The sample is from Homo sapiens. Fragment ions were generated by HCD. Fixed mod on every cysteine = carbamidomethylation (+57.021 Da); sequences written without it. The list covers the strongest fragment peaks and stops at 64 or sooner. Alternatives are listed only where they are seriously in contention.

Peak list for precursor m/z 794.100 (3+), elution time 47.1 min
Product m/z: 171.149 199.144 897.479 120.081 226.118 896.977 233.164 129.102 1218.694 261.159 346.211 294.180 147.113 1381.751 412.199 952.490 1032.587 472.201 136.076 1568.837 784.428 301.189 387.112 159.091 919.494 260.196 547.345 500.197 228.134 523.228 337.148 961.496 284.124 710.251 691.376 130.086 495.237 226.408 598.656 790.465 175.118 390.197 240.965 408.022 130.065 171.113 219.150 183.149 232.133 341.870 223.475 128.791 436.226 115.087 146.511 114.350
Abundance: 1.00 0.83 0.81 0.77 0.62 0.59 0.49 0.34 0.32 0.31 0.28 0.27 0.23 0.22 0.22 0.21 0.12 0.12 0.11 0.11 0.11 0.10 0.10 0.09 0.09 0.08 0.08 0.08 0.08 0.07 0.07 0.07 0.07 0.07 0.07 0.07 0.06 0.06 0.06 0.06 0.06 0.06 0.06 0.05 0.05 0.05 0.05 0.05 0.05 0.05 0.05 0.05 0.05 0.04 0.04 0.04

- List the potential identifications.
  1) VVFLEPQWYSVLEKDSVTLK - 0.99

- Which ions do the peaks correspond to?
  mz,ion
171.15,a2
199.14,b2
897.48,y15^2+ isotope
120.08,imm. F
226.12,PQ internal
896.98,y15^2+
233.16,FL-CO internal
129.10,y1-H2O
1218.69,y11
261.16,FL internal
346.21,b3
147.11,y1
1381.75,y12
412.20,PQW internal
1032.59,y9
136.08,imm. Y
784.43,y13^2+
159.09,imm. W
919.49,y8
260.20,y2
547.35,y5
961.50,y16^2+
691.38,y12^2+
130.09,y1-NH3
790.47,y7

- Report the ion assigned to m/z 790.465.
  m/z 790.465 corresponds to y7, i.e. the last 7 residues (KDSVTLK), charge 1+.

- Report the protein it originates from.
  Low affinity immunoglobulin gamma Fc region receptor III-B (FCGR3B, O75015), residues 27 to 46.

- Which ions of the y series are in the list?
  y1, y2, y5, y7, y8, y9, y11, y12, y13, y15 and y16.